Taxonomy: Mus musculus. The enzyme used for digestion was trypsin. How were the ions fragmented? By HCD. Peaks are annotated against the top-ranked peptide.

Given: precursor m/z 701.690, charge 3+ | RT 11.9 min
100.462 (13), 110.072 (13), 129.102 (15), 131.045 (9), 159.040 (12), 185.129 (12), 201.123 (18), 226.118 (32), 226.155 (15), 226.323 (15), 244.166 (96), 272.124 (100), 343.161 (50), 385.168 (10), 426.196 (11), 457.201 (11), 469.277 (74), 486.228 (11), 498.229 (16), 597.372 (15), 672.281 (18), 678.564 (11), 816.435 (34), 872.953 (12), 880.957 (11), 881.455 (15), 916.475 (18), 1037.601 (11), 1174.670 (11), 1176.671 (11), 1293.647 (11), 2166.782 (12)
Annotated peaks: 244.17 -> y2 +PK | 469.28 -> y4 +PQ | 597.37 -> y5 +K | 1037.60 -> y9 | 1174.67 -> y10 +H | 816.44 -> y14(2+) | 880.96 -> y15(2+) +E | 916.48 -> y16(2+) +A | 159.04 -> b1 +(+43.01)-D | 272.12 -> b2 +L | 343.16 -> b3 +A | 129.10 -> y1-H2O | 226.16 -> y2-H2O | 131.05 -> a1 | 185.13 -> int LA | 226.12 -> int PQ | 110.07 -> imm H | 881.46 -> y15(2+) 13C
Peptide: (+43.01)-DLAETNNQHQQALKPQPK
Reliability: very likely, 90%
Alternatives: nothing close
Modifications: carbamylation on the N-terminus
Chemical formula: C88H143N29O31
Species: Mus musculus